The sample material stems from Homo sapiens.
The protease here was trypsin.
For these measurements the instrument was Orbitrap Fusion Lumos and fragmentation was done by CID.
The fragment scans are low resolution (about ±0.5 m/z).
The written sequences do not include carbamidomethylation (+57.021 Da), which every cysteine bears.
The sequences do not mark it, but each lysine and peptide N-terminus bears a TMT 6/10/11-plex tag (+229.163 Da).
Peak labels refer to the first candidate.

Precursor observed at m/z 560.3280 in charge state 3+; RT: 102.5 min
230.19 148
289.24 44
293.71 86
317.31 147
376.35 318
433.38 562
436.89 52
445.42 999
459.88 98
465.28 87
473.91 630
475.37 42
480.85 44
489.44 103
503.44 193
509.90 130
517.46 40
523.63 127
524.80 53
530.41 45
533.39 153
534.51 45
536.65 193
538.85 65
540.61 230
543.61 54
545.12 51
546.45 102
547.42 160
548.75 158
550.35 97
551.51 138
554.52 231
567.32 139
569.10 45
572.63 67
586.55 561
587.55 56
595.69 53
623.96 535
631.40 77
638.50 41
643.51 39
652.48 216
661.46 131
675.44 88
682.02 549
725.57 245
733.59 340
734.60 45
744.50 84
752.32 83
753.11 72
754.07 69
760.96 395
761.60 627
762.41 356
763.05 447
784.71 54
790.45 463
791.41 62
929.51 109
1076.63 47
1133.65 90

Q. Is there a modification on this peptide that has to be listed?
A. Negative.

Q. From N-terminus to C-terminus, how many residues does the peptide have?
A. The peptide has 10 residues.

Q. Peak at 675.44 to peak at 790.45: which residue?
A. The step is 115.01; aspartate (D) has residue mass 115.03 and matches it.

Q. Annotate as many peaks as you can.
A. 289.24 = a1 | 293.71 = y3++ | 317.31 = b1 | 376.35 = y1 | 445.42 = y5++ | 473.91 = b6++ | 489.44 = y2 | 533.39 = a3 | 547.42 = b7++ | 554.52 = prec-H2O+++ | 586.55 = y3 | 587.55 = y3 13C | 643.51 = b9-H2O++ | 652.48 = b9++ | 675.44 = b4 | 682.02 = y9++ | 733.59 = y4 | 734.60 = y4 13C | 790.45 = b5 | 791.41 = b5 13C | 929.51 = b6-NH3 | 1076.63 = b7-NH3

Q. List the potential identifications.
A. SPFNDRFPLK, very strong

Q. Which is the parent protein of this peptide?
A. Pre-mRNA cleavage complex 2 protein Pcf11 (PCF11, O94913), residues 705 to 714.

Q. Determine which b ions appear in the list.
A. b1, b4, b5, b6, b7 and b9.